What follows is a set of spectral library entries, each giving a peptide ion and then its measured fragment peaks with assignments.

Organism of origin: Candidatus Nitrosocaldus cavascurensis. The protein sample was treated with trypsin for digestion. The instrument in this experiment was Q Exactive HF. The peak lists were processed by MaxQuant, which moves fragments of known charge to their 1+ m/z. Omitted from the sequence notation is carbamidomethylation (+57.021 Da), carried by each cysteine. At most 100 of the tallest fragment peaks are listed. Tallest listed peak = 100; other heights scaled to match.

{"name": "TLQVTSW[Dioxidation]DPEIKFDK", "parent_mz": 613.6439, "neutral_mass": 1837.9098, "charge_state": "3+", "Mz": [128.107, 129.066, 129.102, 130.086, 141.066, 143.118, 146.060, 147.113, 158.964, 159.076, 161.092, 169.133, 170.045, 173.128, 174.055, 175.119, 182.129, 183.113, 187.071, 187.144, 189.087, 197.128, 199.071, 200.139, 201.123, 210.321, 211.107, 215.139, 225.123, 226.081, 227.102, 228.134, 233.132, 242.150, 244.093, 258.108, 262.139, 274.187, 286.103, 300.155, 312.155, 319.197, 334.104, 340.187, 343.197, 345.140, 353.182, 355.125, 357.067, 371.192, 373.135, 373.256, 399.151, 409.208, 421.133, 428.273, 441.199, 444.172, 458.225, 468.206, 486.219, 501.277, 501.314, 512.235, 514.760, 515.746, 522.182, 537.303, 546.760, 557.255, 580.736, 582.757, 604.748, 615.349, 650.389, 652.365, 671.420, 730.375, 731.296, 742.457, 748.866, 779.430, 815.422, 855.541, 858.464, 876.482, 946.392, 964.398, 966.469, 984.582, 991.507, 1041.603, 1192.549, 1209.574, 1209.630, 1296.607, 1397.657, 1606.766, 2173.260], "relInt": [1, 1, 4, 2, 2, 2, 1, 4, 1, 11, 2, 1, 1, 2, 2, 7, 2, 5, 33, 47, 2, 2, 1, 8, 2, 2, 2, 11, 2, 2, 4, 4, 3, 3, 15, 5, 2, 3, 2, 7, 3, 2, 2, 2, 8, 8, 2, 4, 2, 2, 33, 3, 2, 7, 4, 1, 2, 4, 2, 2, 4, 1, 11, 1, 6, 1, 5, 8, 5, 3, 1, 1, 2, 1, 6, 2, 57, 4, 5, 100, 4, 2, 1, 53, 2, 42, 2, 2, 2, 5, 6, 11, 2, 2, 2, 15, 22, 19, 2], "annotation": ["", "", "y1-H2O+", "y1-NH3+", "", "", "", "y1+", "", "", "", "", "", "", "", "", "", "", "", "a2+", "", "b2-H2O+", "", "", "", "", "", "b2+", "", "", "", "", "", "", "", "", "y2+", "", "", "", "", "", "", "PEI internal", "b3+", "", "", "", "", "", "", "", "", "y3+", "SW[Dioxidation]D internal", "", "", "", "", "", "", "", "", "", "", "", "TSW[Dioxidation]D internal", "y4+", "", "", "", "", "", "PEIKF internal", "y5+", "", "", "PEIKFD internal", "", "", "y12++", "y6+", "", "", "y7-H2O+", "y7+", "", "", "", "", "y8+", "", "y9-NH3+", "y9+", "", "y10+", "y11+", "y13-H2O+", ""]}
Probability: 0.90